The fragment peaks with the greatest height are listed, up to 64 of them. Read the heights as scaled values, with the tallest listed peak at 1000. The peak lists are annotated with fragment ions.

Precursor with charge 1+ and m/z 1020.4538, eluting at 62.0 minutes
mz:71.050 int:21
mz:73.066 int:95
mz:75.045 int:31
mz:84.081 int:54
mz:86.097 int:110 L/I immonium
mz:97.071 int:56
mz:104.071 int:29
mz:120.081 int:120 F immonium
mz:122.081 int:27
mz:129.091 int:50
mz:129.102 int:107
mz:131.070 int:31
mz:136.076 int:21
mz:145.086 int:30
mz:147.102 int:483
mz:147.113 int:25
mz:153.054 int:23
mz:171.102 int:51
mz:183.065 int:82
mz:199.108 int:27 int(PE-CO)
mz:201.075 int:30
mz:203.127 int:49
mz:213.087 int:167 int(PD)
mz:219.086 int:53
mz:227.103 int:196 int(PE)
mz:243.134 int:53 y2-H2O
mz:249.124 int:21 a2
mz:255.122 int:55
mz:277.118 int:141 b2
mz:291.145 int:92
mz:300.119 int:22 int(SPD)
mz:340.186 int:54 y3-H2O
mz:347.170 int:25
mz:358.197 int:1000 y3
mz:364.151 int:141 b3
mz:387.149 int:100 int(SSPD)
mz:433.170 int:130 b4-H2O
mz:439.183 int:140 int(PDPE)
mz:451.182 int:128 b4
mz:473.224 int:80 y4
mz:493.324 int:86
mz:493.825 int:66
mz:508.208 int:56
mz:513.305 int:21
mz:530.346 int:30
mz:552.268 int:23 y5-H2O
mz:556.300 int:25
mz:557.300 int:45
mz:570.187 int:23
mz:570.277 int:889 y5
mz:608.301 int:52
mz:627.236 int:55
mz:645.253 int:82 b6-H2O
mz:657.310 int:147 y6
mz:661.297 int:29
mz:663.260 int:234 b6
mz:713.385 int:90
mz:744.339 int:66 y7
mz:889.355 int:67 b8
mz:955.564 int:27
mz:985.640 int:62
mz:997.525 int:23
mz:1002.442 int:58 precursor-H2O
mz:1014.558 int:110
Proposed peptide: FESSPDPEL
Match confidence: almost certain
Close rivals: none close
Calculated monoisotopic mass: 1019.4448 Da | Precursor mass error: +1.7 ppm | Backbone bonds with an ion: 6 of 8 | Organism: Homo sapiens | Neutral mass: 1019.447 Da | Residues the ladder does not order: F1-E2, P7-E8

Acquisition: The biological material was derived from Homo sapiens. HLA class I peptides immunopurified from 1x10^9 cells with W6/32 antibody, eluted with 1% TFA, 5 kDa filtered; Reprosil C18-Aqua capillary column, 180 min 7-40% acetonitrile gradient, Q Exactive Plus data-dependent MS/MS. Sample details: strain: HMy2.C1R transfected with HLA-B*40:02; material: B lymphoblastoid cells; extract: HLA class I-bound peptides (W6/32 immunoaffinity, acid elution). Protease: none. The technique used to fragment the peptides was HCD.